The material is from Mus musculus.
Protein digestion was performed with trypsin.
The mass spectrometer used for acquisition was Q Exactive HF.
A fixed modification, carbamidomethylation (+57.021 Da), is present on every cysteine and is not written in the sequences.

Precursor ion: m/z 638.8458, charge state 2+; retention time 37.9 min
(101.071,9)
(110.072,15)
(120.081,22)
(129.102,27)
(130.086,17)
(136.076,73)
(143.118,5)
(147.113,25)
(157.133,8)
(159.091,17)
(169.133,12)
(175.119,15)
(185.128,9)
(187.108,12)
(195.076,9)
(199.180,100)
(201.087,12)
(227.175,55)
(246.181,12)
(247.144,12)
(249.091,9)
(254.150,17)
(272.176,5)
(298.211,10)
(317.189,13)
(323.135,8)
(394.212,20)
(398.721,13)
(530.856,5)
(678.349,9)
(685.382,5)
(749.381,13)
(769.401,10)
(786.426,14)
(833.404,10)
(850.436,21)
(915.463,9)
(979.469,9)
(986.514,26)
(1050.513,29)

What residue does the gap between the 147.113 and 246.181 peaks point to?
Difference 99.068, in line with valine (V) (residue mass 99.068).

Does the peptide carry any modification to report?
Yes, the following: oxidation on M8.

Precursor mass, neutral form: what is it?
1275.677 Da = 2 × (m/z − 1.00728).

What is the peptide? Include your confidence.
LLAETADM[+15.9949]IGVK
Conf.: confident

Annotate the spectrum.
y1 +K 147.11, y2 +V 246.18, y6 678.35, y7 +A 749.38, y8 +T 850.44, y9 +E 979.47, y10 +A 1050.51, b2 +LL 227.18, b3 +A 298.21, y1-H2O 129.10, y1-NH3 130.09, y8-NH3 833.40, y10-CH4SO 986.51, a2 199.18, int(LA-CO) 157.13, int(LA) 185.13, int(AE) 201.09